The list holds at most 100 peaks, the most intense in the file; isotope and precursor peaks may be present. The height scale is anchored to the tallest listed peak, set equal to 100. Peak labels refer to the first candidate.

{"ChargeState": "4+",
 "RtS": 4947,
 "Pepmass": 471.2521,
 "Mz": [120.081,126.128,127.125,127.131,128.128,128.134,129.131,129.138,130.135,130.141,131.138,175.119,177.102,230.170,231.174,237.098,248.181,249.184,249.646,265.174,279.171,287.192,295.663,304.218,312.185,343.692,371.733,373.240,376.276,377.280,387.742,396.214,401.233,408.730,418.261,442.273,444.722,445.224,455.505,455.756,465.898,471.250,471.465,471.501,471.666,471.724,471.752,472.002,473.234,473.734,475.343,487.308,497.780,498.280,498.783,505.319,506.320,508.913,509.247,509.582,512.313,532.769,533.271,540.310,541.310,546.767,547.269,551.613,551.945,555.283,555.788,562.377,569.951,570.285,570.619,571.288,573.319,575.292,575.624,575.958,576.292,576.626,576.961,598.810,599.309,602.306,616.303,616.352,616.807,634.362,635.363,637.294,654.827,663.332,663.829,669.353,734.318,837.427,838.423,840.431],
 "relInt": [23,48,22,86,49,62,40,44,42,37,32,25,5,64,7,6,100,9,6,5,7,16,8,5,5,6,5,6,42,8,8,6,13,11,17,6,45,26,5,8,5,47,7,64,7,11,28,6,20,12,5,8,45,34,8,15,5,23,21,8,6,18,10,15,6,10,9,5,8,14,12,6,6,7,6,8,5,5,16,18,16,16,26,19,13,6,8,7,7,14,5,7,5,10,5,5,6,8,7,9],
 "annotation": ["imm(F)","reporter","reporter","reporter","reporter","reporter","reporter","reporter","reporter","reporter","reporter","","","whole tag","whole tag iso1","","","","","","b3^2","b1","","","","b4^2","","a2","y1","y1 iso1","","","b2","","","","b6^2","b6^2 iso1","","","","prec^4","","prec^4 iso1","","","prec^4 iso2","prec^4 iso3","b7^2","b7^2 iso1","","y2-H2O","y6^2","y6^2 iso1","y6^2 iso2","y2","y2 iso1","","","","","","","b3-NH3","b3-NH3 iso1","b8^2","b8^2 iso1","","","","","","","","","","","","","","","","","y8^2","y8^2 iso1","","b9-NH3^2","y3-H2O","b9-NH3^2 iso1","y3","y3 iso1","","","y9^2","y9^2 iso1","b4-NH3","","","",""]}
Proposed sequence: [+229.1629]-GNRESDGFREEK[+229.1629], probability 0.99
Modifications: a TMT 6/10/11-plex tag on the N-terminus and a TMT 6/10/11-plex tag on K12 | Formula: C73[13C]8H130N22[15N]2O27 | Explained intensity: 66% | Bonds covered: 10 of 11 | Taxon: Homo sapiens | Order not shown by the fragments: S5-D6

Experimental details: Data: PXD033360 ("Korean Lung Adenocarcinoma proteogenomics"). The origin of the sample is Homo sapiens. Sample details: material: lung tissue; clinical group: never-smoker lung adenocarcinoma without EGFR or ALK alteration; extract: tryptic peptides, high-pH reversed-phase fraction, global proteome; fraction: 17. The proteins underwent trypsin digestion. Spectra were acquired by HCD fragmentation; the instrument was Q Exactive.